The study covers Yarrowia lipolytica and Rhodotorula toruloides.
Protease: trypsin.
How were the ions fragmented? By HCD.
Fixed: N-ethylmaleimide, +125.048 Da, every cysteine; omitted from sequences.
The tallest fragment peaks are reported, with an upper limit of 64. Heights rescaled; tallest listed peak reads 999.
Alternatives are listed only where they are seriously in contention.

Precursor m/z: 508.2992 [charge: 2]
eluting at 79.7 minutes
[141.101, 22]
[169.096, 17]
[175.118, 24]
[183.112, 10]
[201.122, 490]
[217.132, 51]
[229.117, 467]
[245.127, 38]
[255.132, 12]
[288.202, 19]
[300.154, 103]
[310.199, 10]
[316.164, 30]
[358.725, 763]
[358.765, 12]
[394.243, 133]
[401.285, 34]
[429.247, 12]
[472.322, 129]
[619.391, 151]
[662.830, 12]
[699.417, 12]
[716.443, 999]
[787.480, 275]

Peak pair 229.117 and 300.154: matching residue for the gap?
The observed gap, 71.037, agrees with the residue mass of alanine (A), 71.037.

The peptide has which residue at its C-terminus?
R, arginine.

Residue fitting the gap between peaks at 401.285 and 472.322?
For a gap of 71.037, the match is alanine (A), with residue mass 71.037.

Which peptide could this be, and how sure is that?
DLAPFAIIR
Certainty: secure, 99%

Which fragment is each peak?
175.118  y1
288.202  y2
401.285  y3
472.322  y4
619.391  y5
310.199  y5^2
716.443  y6
358.725  y6^2
787.480  y7
394.243  y7^2
229.117  b2
300.154  b3
699.417  y6-NH3
201.122  a2
141.101  AP-CO internal
169.096  AP internal
217.132  PF-CO internal
245.127  PF internal
316.164  APF internal
429.247  LAPF internal

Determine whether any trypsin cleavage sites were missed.
The peptide contains none.

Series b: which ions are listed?
b2 and b3.

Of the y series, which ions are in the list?
y1, y2, y3, y4, y5, y6 and y7.

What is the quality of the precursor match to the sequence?
The expected m/z is 508.3004, making the error -2.3 ppm.